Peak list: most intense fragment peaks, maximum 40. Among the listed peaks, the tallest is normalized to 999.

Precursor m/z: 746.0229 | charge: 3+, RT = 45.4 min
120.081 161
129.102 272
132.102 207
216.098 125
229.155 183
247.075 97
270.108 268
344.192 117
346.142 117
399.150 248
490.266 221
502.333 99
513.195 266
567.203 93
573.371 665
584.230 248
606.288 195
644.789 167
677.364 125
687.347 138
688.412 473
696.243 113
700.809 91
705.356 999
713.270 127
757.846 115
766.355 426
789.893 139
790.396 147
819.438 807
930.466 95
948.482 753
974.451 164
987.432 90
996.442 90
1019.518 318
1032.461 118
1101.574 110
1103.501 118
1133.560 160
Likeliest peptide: TNKFDVPGDENAEMDARTIL (99%)
Elemental formula: C94H150N26O35S | Monoisotopic mass: 2235.0478 Da | Matched intensity: 79% | Backbone bonds with an ion: 13 of 19 | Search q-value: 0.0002 | Protein: Ras GTPase-activating-like protein IQGAP1 (IQGAP1, P46940) | Protein positions: 1366-1385 | Protein's organism: Homo sapiens | Observed mass: 2235.047 Da
Labelled peaks:
120.081 161 [Imm-F]
129.102 272 [none]
132.102 207 [y1]
216.098 125 [b2]
229.155 183 [none]
247.075 97 [MD internal]
270.108 268 [PGD internal]
344.192 117 [b3]
346.142 117 [none]
399.150 248 [PGDE internal]
490.266 221 [KFDV internal]
502.333 99 [y4]
513.195 266 [PGDEN internal]
567.203 93 [none]
573.371 665 [y5]
584.230 248 [PGDENA internal]
606.288 195 [b5]
644.789 167 [b12++]
677.364 125 [a6]
687.347 138 [b6-H2O]
688.412 473 [none]
696.243 113 [none]
700.809 91 [none]
705.356 999 [b6]
713.270 127 [none]
757.846 115 [y14-NH3++]
766.355 426 [y14++]
789.893 139 [none]
790.396 147 [none]
819.438 807 [y7]
930.466 95 [y8-H2O]
948.482 753 [y8]
974.451 164 [b9]
987.432 90 [b18-H2O++]
996.442 90 [b18++]
1019.518 318 [y9]
1032.461 118 [none]
1101.574 110 [none]
1103.501 118 [b10]
1133.560 160 [y10]

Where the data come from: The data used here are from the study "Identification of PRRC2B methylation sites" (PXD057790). Species of origin: Homo sapiens. Conditions of this sample: strain: HEK 293T; extract: chymotrypsin digest. The sample was digested using chymotrypsin. Acquired on Q Exactive with HCD.